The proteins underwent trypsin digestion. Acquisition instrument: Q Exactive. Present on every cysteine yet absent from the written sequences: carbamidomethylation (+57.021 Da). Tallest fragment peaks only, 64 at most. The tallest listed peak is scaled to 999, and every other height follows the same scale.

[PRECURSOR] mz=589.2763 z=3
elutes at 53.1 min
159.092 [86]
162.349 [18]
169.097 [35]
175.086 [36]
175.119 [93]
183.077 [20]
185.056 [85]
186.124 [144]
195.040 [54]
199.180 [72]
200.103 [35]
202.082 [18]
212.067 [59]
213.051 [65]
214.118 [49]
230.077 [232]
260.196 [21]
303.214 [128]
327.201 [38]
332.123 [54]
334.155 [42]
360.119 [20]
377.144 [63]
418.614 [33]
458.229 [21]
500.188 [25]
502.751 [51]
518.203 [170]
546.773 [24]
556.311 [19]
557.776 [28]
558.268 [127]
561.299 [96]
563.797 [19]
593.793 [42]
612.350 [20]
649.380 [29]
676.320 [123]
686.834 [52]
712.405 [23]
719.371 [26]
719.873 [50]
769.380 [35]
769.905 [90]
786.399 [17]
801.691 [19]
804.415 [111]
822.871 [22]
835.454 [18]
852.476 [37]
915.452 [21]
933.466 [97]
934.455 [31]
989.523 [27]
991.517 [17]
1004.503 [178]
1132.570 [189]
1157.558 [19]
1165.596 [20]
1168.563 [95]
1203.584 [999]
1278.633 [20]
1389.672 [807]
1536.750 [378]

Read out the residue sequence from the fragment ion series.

Converting the precursor at m/z 589.2763 (3+) to neutral mass gives 1764.807 Da.

The y series goes from the C-terminus, and its starting value is water plus a proton (19.018):
y1 175.119: +156.101 = R
y2 303.214: +128.095 = K
y4 561.299: +258.085 = a gap consistent with E + E
y5 676.320: +115.021 = D
y6 804.415: +128.095 = K
y7 933.466: +129.051 = E
y8 1004.503: +71.037 = A
y9 1132.570: +128.067 = Q
y11 1389.672: +257.102 = a gap, perhaps A + W, or C(+57.02) + P, or E + Q
y12 1536.750: +147.078 = F
The last y ion falls 229.06 short of MH+, which corresponds to a gap, perhaps D + N

b ladder, read from the N-terminal end, beginning with a proton (1.007):
b2 230.077: +229.070 = a gap, perhaps D + N
b3 377.144: +147.067 = F

Together the steps give <229.070>F<257.102>QAEKD<258.085>KR, with each open stretch written as its mass.

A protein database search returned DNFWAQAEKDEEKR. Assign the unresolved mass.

229.070: DN, 229.070 by calculation
257.102: WA, 257.116 by calculation
258.085: EE, 258.085 by calculation
The whole peptide comes to 1764.807 Da, against 1764.807 measured.

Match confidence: confident
Assignments: 175.119 [y1], 303.214 [y2], 561.299 [y4], 676.320 [y5], 804.415 [y6], 933.466 [y7], 1004.503 [y8], 502.751 [y8²⁺], 1132.570 [y9], 1203.584 [y10], 1389.672 [y11], 1536.750 [y12], 230.077 [b2], 377.144 [b3], 786.399 [y6-H2O], 915.452 [y7-H2O], 458.229 [y7-H2O²⁺], 557.776 [y9-H2O²⁺], 558.268 [y9-NH3²⁺], 593.793 [y10-NH3²⁺], 686.834 [y11-NH3²⁺], 212.067 [b2-H2O], 213.051 [b2-NH3], 360.119 [b3-NH3], 202.082 [a2], 200.103 [AQ internal], 334.155 [FW internal], 159.092 [immonium W]